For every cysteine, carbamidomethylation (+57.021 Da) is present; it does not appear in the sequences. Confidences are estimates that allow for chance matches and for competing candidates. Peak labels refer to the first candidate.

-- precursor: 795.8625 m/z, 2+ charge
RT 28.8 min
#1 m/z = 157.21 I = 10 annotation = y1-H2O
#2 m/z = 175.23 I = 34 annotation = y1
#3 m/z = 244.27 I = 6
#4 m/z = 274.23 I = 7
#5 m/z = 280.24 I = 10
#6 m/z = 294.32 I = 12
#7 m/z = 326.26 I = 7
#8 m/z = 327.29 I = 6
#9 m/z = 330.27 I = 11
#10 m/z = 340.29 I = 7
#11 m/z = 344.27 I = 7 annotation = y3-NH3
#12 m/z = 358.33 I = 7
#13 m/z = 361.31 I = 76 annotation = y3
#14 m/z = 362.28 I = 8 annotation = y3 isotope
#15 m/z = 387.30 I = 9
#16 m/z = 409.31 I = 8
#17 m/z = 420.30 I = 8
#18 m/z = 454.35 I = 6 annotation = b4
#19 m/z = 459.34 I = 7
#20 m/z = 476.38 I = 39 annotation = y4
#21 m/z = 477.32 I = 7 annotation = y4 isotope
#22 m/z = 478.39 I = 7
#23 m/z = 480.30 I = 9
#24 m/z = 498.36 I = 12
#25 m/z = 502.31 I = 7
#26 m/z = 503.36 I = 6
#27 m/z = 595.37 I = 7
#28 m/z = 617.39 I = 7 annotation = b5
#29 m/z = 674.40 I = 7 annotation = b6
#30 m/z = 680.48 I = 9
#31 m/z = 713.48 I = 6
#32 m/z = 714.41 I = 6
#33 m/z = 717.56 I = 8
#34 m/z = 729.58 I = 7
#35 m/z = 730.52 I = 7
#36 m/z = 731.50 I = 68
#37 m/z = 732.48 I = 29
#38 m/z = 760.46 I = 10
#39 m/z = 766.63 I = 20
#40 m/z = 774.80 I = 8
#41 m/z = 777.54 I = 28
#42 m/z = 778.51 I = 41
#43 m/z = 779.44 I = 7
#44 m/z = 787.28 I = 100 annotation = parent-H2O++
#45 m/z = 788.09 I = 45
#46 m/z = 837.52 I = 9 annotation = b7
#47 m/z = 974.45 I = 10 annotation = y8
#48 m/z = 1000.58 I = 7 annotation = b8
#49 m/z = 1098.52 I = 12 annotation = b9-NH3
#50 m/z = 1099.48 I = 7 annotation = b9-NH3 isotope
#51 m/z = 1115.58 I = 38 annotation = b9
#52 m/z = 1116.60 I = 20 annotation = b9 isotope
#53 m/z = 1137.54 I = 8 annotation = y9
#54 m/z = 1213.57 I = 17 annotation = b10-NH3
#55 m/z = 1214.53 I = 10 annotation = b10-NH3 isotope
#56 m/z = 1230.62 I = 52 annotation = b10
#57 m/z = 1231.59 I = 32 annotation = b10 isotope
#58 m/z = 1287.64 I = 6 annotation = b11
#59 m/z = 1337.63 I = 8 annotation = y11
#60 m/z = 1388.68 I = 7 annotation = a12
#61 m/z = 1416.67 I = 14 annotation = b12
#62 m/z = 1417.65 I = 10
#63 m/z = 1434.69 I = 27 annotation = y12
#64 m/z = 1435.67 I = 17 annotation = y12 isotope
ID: RPSLYGYYDDGER
Confidence in the match: 99%
Competing matches: nothing close
Formula: C70H99N19O24
Monoisotopic mass: 1589.7110 Da
Mass error: -0.4 ppm
Precursor neutral mass: 1589.710 Da

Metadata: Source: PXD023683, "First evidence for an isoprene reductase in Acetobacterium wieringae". Sample details: organism: enrichment culture (Acetobacterium wieringae and Comamonas sp.); material: cells; medium: H2/bicarbonate minimal medium; treatment: isoprene; time: 10 days. Digest: trypsin. Fragmentation by HCD; spectra measured on Orbitrap Fusion Lumos. Fragments were measured at unit resolution, so match them within 0.5 m/z.